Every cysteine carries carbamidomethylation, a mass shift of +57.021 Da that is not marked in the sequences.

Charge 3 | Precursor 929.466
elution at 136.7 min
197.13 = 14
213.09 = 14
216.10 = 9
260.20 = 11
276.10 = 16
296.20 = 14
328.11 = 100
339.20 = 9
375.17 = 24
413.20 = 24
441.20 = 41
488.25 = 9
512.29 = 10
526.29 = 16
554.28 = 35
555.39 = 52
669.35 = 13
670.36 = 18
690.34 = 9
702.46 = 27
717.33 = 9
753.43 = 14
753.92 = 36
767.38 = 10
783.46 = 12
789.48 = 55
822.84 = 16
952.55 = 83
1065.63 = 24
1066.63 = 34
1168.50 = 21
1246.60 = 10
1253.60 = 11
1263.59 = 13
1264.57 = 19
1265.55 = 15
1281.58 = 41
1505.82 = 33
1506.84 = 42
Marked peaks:
197.13	internal-PV
213.09	internal-PD
260.20	y2
276.10	b3
296.20	internal-PVV
328.11	internal-PDD
375.17	b4
441.20	internal-IPDD
488.25	b5
554.28	internal-PDDLL
555.39	y5
702.46	y6
789.48	y7
952.55	y8
1065.63	y9
1168.50	b12
1264.57	b13-NH3
1281.58	b13
1505.82	y13
Interpretation: SMGVISDGNSYGIPDDLLYSFPVVIK (90%)
Theoretical neutral mass: 2785.3884 Da
Matched intensity: 66%
Bond coverage: 11 of 25
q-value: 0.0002
Source protein: Malate dehydrogenase (Mdh1, G3HDQ2)
Location: 268-293
Specificity: one end was not made by the enzyme
Order not shown by the fragments: S1-G3, S6-G12, P14-L17, P22-V24, I25-K26

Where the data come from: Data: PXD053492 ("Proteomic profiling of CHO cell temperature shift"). This one is from Cricetulus griseus. Sample details: strain: CHO-K1 (monoclonal antibody producing); material: cells; medium: SFM-II; treatment: 37 °C (no shift). Protein cleavage by trypsin. MS instrument: Orbitrap Eclipse | fragmentation: HCD.